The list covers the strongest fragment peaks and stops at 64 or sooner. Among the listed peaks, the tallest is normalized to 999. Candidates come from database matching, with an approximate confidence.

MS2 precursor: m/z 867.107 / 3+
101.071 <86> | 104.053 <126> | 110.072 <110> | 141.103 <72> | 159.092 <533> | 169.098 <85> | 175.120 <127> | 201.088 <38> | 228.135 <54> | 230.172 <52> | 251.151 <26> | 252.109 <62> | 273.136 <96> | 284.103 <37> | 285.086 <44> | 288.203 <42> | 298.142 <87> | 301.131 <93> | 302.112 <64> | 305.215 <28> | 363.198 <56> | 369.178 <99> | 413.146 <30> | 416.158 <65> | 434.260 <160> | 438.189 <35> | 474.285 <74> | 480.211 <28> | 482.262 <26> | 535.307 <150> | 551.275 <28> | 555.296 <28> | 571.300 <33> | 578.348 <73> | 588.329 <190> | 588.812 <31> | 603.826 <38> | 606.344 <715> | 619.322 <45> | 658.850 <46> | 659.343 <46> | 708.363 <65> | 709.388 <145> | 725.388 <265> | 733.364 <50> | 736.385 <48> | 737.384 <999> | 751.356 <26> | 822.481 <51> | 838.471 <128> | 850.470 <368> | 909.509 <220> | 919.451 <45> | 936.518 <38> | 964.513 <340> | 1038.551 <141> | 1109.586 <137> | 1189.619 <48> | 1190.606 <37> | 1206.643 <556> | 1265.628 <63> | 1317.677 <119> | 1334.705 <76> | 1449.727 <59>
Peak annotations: 737.384 b4, 606.344 b3, 1206.643 y10, 159.092 imm(W), 850.470 b5, 964.513 b6, 725.388 y5, 909.509 y7, 588.329 y4, 434.260 b1, 535.307 b2, 709.388 a4, 1038.551 y8, 1109.586 y9, 838.471 y6, 175.120 y1, 104.053 imm(M), 1317.677 y11-17, 110.072 imm(H), 369.178 PAEA internal, 273.136 NW-28 internal, 301.131 NW internal, 298.142 PAE internal, 101.071 imm(Q), 169.098 PA internal, 1334.705 y11, 474.285 y3, 578.348 a3, 141.103 PA-28 internal, 708.363 y5-17, 416.158 NWD internal, 302.112 WD internal, 1265.628 b8, 252.109 HN internal, 1449.727 y12, 363.198 y5(2+), 228.135 IN internal, 1189.619 y10-17, 658.850 y11-18(2+), 659.343 y11-17(2+), 619.322 PAEAIH internal, 288.203 y2, 201.088 AE internal, 936.518 a6, 603.826 y10(2+), 438.189 HNW internal, 571.300 y4-17, 305.215 whole tag, 551.275 IHNW internal, 555.296 y9(2+), 482.262 PAEAI internal, 251.151 IH internal
Interpretation: [TMTpro]-ETAMINWDQPAEAIHNWIR
Confidence: confident, 99%
Mods: a TMTpro tag on the N-terminus
Molecular formula: C110[13C]7H176N30[15N]2O33S
Theoretical neutral mass: 2598.2974 Da
Cleavages seen: 18 of 18
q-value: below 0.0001
Source protein: Cytosolic 10-formyltetrahydrofolate dehydrogenase (Aldh1l1, Q8R0Y6)
Position in protein: 207-225
Protein's organism: Mus musculus
Order not shown by the fragments: none

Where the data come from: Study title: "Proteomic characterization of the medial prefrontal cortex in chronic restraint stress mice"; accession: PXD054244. Organism: Mus musculus. Experimental condition: material: medial prefrontal cortex. Proteolysis: trypsin. What were the spectra measured on? Orbitrap Fusion Lumos.